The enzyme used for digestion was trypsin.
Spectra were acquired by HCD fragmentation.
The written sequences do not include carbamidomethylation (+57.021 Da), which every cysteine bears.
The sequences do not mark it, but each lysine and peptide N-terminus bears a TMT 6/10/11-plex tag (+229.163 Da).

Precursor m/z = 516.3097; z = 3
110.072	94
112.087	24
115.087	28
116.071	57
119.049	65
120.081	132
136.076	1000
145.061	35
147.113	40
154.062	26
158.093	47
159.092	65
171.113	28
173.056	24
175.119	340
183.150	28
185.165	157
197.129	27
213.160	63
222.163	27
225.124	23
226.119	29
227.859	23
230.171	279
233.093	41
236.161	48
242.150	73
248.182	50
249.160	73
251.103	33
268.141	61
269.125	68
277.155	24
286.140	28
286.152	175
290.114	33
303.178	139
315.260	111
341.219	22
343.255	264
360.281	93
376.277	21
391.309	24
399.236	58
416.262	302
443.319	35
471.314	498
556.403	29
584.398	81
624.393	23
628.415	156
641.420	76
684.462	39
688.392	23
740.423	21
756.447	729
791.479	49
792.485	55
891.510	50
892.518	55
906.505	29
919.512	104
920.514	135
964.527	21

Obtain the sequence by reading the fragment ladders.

Given a precursor m/z of 516.3097 and a charge of 3+, the neutral mass equals 1545.907 Da.

For the y series, read from the C-terminus and start from water plus a proton (19.018):
y1 175.119: +156.101 = R
y2 303.178: +128.059 = Q
y3 416.262: +113.084 = L/I
y5 628.415: +212.153 = a gap that fits L/I + V (order open)
y6 791.479: +163.064 = Y
y7 906.505: +115.026 = D
Final y -> MH+: 640.41 = an unresolved gap

b ions in order from the N-terminus, measured from a proton (1.007):
b1 343.255: +342.248 = L/I with the terminal +229.16
b2 471.314: +128.059 = Q
b3 584.398: +113.084 = L/I
b4 641.420: +57.022 = G
b5 756.447: +115.027 = D
b6 919.512: +163.065 = Y

Combined: LQLGDY<212.153>LQR. These steps give only the mass of each gap. Leu and Ile weigh the same, so both are written L.

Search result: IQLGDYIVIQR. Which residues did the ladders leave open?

IV weighs 212.152, for the gap of 212.153.
Whole peptide: calculated 1545.908 Da, measured 1545.907.

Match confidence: confident
What each peak is:
175.119,y1+ +R
303.178,y2+ +Q
416.262,y3+ +I
628.415,y5+ +IV
791.479,y6+ +Y
906.505,y7+ +D
343.255,b1+ +I
471.314,b2+ +Q
584.398,b3+ +L
641.420,b4+ +G
756.447,b5+ +D
919.512,b6+ +Y
158.093,y1-NH3+
286.152,y2-NH3+
399.236,y3-NH3+
624.393,b4-NH3+
315.260,a1+
443.319,a2+
556.403,a3+
891.510,a6+
145.061,internal-GD-CO
171.113,internal-LG
173.056,internal-GD
185.165,internal-IV-CO
213.160,internal-IV
242.150,internal-QL
249.160,internal-YI-CO
277.155,internal-YI
286.140,internal-LGD
341.219,internal-VIQ
112.087,imm(R-NH3)
136.076,imm(Y)
230.171,intact tag
892.518,a6+ 13C